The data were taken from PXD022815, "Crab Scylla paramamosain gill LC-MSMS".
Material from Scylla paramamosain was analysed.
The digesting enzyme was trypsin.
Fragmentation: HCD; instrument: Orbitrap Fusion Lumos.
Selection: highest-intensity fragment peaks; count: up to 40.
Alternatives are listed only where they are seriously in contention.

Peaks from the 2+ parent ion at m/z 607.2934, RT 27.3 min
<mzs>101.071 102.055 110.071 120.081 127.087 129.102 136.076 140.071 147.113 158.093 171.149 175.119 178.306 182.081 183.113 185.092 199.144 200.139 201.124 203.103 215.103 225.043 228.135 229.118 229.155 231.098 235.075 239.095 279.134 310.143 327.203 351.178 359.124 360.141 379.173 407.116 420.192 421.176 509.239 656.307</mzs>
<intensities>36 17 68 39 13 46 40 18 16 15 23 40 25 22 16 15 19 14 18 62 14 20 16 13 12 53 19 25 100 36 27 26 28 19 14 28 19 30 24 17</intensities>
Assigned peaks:
- a2, 203.103
- b2, 231.098
- y1-H2O, 129.102
- immonium F, 120.081
- immonium Q, 101.071
- y2, 310.143
- y3-NH3, 421.176
- y4, 509.239
- y3-H2O, 420.192
- b3, 360.141
- immonium E, 102.055
- y5, 656.307
- y1, 147.113
Candidate sequences:
- TEEVVFAQM(+31.99)K | highly likely, 90%
Precursor mass error: +2.1 ppm; Intensity explained: 38%; Cleavages seen: 6 of 9; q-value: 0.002; Observed mass: 1212.572 Da